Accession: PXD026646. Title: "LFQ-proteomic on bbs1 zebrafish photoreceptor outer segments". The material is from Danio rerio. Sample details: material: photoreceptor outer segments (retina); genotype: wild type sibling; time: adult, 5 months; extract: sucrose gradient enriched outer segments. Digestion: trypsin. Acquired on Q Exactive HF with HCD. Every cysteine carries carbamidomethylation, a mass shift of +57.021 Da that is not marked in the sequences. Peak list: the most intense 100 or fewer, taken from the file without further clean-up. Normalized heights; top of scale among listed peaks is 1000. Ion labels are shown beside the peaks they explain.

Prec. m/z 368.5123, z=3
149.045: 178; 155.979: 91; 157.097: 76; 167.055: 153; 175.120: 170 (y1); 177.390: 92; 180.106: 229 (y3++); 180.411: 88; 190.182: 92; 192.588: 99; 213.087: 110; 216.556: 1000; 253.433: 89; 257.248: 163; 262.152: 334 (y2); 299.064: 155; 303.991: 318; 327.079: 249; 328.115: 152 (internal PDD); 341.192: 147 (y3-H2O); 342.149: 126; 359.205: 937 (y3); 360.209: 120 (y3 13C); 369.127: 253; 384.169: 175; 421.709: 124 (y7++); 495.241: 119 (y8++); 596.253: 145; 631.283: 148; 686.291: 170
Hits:
#1 NFRPDDPSR - 99%
Modified residues: none | Calculated monoisotopic mass: 1102.5156 Da | Precursor mass error: -0.5 ppm | Intensity explained: 37% | Bond coverage: 5 of 8 | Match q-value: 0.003 | Taxon: Danio rerio | Residues the ladder does not order: R3-D6